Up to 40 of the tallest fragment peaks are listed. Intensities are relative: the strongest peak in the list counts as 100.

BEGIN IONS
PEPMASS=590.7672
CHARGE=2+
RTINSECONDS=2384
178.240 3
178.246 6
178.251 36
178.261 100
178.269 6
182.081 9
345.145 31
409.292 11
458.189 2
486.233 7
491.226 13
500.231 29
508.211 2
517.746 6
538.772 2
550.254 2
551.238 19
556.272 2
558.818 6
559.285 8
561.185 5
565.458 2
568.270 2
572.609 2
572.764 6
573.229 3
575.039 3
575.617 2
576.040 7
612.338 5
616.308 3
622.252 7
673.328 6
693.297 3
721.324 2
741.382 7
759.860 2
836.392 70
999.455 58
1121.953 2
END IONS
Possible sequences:
1. RTSDVGGYYY [0.99]
Modifications: none | Calculated mass: 1179.5197 Da | Error: +0.2 ppm | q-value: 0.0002 | Protein: Microtubule-associated protein 1B (MAP1B, P46821) | Location: 1897-1906 | Residues whose order the peaks leave open: R1-D4
Assigned peaks:
| m/z | ion |
|---|---|
| 182.08 | y1 |
| 345.15 | y2 |
| 508.21 | y3 |
| 622.25 | y5 |
| 721.32 | y6 |
| 559.29 | b5 |
| 616.31 | b6 |
| 673.33 | b7 |
| 836.39 | b8 |
| 999.46 | b9 |
| 500.23 | b9++ |
| 491.23 | b9-H2O++ |

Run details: Sample: Homo sapiens. Sample details: material: brain tumor tissue; clinical group: medulloblastoma; extract: HLA class I immunoprecipitation (W6/32). No protease step here; the peptides were measured undigested. Fragmentation: CID; instrument: Orbitrap Fusion Lumos.